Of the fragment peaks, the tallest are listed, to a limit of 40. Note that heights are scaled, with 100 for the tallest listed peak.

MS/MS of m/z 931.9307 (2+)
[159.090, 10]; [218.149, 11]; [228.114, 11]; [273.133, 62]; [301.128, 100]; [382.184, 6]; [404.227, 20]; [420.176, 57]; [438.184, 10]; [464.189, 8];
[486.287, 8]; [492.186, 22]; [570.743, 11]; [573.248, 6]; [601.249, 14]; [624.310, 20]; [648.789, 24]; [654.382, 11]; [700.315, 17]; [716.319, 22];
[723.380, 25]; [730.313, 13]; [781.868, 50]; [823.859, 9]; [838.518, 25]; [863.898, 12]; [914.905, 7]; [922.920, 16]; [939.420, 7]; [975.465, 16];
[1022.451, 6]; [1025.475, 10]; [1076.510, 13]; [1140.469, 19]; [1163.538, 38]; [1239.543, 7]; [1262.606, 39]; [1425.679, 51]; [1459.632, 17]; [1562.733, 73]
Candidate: HYHYVSTHDVGYWAK
Reliability: 99%
Runners-up: nothing close
Modifications: none; Molecular formula: C88H115N23O23; Precursor error: -3.6 ppm; Bonds covered: 11 of 14; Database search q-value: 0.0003; Measured neutral mass: 1861.847 Da; Stretches of unproven order: H1-Y2, H8-D9, A14-K15
Fragment annotation:
[159.090, 10] "immonium W"; [218.149, 11] "y2"; [228.114, 11] "?"; [273.133, 62] "a2"; [301.128, 100] "b2"; [382.184, 6] "?"; [404.227, 20] "y3"; [420.176, 57] "b3-H2O"; [438.184, 10] "b3"; [464.189, 8] "internal YHY";
[486.287, 8] "?"; [492.186, 22] "?"; [570.743, 11] "b9++"; [573.248, 6] "?"; [601.249, 14] "b4"; [624.310, 20] "y5"; [648.789, 24] "b11++"; [654.382, 11] "?"; [700.315, 17] "b5"; [716.319, 22] "?";
[723.380, 25] "y6"; [730.313, 13] "b12++"; [781.868, 50] "y13++"; [823.859, 9] "?"; [838.518, 25] "?"; [863.898, 12] "?"; [914.905, 7] "?"; [922.920, 16] "precursor-H2O++"; [939.420, 7] "?"; [975.465, 16] "y8";
[1022.451, 6] "?"; [1025.475, 10] "?"; [1076.510, 13] "y9"; [1140.469, 19] "b9"; [1163.538, 38] "y10"; [1239.543, 7] "b10"; [1262.606, 39] "y11"; [1425.679, 51] "y12"; [1459.632, 17] "b12"; [1562.733, 73] "y13"

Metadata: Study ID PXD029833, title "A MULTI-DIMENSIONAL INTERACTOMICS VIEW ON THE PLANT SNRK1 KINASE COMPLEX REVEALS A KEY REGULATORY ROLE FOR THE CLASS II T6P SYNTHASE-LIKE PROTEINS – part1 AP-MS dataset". Species sampled: Arabidopsis thaliana. The study maps the protein interaction landscape of the plant SnRK1 kinase complex in Arabidopsis. This part holds affinity purification–mass spectrometry runs of GSrhino-tagged SnRK1 subunits and interactors, expressed in cell cultures or seedlings, with some experiments using DSP cross-linking or digitonin. enzyme=trypsin.